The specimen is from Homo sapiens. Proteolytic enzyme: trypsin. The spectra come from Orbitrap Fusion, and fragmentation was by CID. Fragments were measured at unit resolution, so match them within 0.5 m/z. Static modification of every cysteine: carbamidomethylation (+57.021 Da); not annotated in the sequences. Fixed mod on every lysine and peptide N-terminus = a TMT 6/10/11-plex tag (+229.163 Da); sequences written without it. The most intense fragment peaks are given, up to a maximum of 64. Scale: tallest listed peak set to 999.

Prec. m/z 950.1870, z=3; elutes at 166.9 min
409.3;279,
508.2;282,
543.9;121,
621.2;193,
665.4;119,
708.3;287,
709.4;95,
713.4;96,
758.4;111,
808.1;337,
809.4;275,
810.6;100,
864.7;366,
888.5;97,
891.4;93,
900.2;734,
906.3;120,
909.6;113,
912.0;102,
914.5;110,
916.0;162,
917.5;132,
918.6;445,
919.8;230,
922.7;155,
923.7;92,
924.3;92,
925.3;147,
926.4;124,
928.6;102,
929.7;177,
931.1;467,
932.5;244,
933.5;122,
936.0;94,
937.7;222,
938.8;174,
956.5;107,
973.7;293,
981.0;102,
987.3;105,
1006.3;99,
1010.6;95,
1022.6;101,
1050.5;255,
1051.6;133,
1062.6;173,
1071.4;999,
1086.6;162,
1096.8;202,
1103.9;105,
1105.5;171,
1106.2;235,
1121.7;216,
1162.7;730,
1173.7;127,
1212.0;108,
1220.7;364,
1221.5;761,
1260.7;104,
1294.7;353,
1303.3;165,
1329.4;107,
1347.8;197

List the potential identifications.
* GLGQECVLSSSPAVLALQTSLVFSR - 0.99

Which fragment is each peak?
- 409.3: y3
- 508.2: y4
- 621.2: y5
- 708.3: y6
- 709.4: y6 13C
- 758.4: b13^2
- 808.1: b14^2
- 809.4: y7
- 864.7: b15^2
- 900.2: b16^2
- 956.5: b17^2 or b7-17
- 1050.5: y9
- 1051.6: y9 13C
- 1071.4: b19^2
- 1086.6: b8
- 1121.7: y10
- 1173.7: b9
- 1220.7: b22^2
- 1260.7: b10
- 1347.8: b11

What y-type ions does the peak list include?
y3, y4, y5, y6, y7, y9 and y10.